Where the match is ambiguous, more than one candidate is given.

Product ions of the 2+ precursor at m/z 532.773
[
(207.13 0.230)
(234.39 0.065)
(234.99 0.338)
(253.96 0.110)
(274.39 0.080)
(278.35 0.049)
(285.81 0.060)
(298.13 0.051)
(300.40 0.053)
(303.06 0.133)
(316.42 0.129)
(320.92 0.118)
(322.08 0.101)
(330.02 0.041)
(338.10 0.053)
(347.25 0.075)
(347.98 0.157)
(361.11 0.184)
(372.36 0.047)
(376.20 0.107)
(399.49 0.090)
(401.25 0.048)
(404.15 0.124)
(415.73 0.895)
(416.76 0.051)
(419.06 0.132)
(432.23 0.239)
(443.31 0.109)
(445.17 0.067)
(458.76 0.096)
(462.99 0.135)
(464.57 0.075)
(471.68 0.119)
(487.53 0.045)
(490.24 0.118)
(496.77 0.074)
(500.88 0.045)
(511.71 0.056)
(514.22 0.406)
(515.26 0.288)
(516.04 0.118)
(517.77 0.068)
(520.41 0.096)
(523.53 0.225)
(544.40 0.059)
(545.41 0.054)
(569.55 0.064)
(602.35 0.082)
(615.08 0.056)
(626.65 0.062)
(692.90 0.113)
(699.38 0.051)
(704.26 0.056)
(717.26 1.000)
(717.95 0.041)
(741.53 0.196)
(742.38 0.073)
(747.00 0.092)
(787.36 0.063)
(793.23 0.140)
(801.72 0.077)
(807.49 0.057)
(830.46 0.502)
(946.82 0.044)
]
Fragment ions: [(207.13, "a2"), (234.99, "b2"), (330.02, "b3-H2O"), (347.98, "b3"), (361.11, "y3"), (415.73, "y8^2"), (432.23, "y4"), (445.17, "b4-H2O"), (462.99, "b4"), (523.53, "precursor-H2O^2"), (602.35, "y6"), (615.08, "b6-H2O"), (699.38, "y7-H2O"), (704.26, "b7"), (717.26, "y7"), (830.46, "y8")]
ID: AYIN[+0.9840]GIAGER - almost certain
PTMs: deamidation on N4; Formula: C46H73N13O16; Residues whose order the peaks leave open: A1-Y2, G5-I6, G8-R10

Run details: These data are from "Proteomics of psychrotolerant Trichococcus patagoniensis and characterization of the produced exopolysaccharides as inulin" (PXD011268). Biological source: Trichococcus patagoniensis. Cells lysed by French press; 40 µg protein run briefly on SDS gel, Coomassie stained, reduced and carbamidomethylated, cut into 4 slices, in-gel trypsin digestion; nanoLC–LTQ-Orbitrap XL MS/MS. Sample details: strain: DSM 18806T; material: cells; treatment: growth at 30 °C; extract: French press lysate, in-gel tryptic digest; fraction: gel slice d. The proteins were cleaved with trypsin. Frag. method: CID. Expect fragment mass errors of up to 0.5 m/z.